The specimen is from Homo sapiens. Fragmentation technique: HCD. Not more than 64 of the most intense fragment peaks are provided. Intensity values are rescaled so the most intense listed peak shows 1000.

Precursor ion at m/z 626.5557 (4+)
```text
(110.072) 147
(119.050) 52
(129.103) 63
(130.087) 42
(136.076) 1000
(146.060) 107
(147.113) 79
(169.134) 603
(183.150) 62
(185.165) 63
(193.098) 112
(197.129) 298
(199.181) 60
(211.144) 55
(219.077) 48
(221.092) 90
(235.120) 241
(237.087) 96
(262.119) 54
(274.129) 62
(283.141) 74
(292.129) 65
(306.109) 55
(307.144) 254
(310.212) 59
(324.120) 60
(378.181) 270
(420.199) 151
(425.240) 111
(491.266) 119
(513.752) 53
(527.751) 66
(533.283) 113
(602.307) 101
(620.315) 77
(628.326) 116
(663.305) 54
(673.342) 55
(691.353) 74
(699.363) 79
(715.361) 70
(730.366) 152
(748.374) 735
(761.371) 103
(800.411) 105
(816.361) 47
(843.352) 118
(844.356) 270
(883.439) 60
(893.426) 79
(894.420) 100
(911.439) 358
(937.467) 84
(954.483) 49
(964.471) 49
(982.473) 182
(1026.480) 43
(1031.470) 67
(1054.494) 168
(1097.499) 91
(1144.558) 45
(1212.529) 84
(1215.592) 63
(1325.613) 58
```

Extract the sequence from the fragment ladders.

In neutral form, the 4+ precursor at m/z 626.5557 has a mass of 2502.194 Da.

We read the y series from the C-terminus, starting from water plus a proton (19.018):
y1 147.113: +128.095 = K
y2 307.144: +160.031 = C(+57.02)
y3 378.181: +71.037 = A
y4 491.266: +113.085 = L/I
y5 628.326: +137.060 = H
y6 699.363: +71.037 = A
y7 800.411: +101.048 = T
y8 937.467: +137.056 = H
y9 1097.499: +160.032 = C(+57.02)
y10 1212.529: +115.030 = D
y11 1325.613: +113.084 = L/I
The last y ion falls 1177.59 short of MH+, which corresponds to a stretch of undetermined residues

Series: b; read from: N-terminus; start: a proton (1.007):
b2 235.120: +234.113 = a gap consistent with A + Y, or F + S, or H + P
b4 420.199: +185.079 = a gap consistent with A + N, or G + Q
b5 533.283: +113.084 = L/I
b6 620.315: +87.032 = S
b7 691.353: +71.038 = A
b8 748.374: +57.021 = G
b9 911.439: +163.065 = Y
b10 982.473: +71.034 = A

From b 982.473, y 1325.613 and the neutral mass: 196.12 = a gap consistent with P + V

From these steps alone: (234.113 Da)(185.079 Da)LSAGYA(196.12 Da)LDC(+57.02)HTAHLAC(+57.02)K. L stands for leucine or isoleucine, which have the same mass.

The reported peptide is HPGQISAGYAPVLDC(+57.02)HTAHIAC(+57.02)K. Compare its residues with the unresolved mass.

- HP: calculated 234.112, observed 234.113
- GQ: calculated 185.080, observed 185.079
- PV: calculated 196.121, observed 196.12
Its calculated mass is 2502.190 Da, and the precursor gives 2502.194.

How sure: 99%
Labelled peaks: 110.072 imm(H) | 129.103 y1-H2O | 130.087 y1-NH3 | 136.076 imm(Y) | 147.113 y1 | 169.134 internal PV-CO | 193.098 internal GY-CO | 197.129 internal PV | 221.092 internal GY | 235.120 b2 | 274.129 b3-H2O | 283.141 internal PGQ | 292.129 internal AGY | 307.144 y2 | 310.212 internal PVL | 378.181 y3 | 420.199 b4 | 425.240 internal PVLD | 491.266 y4 | 533.283 b5 | 602.307 b6-H2O | 620.315 b6 | 628.326 y5 | 663.305 y11^2 | 673.342 b7-H2O | 691.353 b7 | 699.363 y6 | 730.366 b8-H2O | 748.374 b8 | 761.371 y13^2 | 800.411 y7 | 883.439 a9 | 893.426 b9-H2O | 894.420 b9-NH3 | 911.439 b9 | 937.467 y8 | 954.483 a10 | 964.471 b10-H2O | 982.473 b10 | 1097.499 y9 | 1212.529 y10 | 1325.613 y11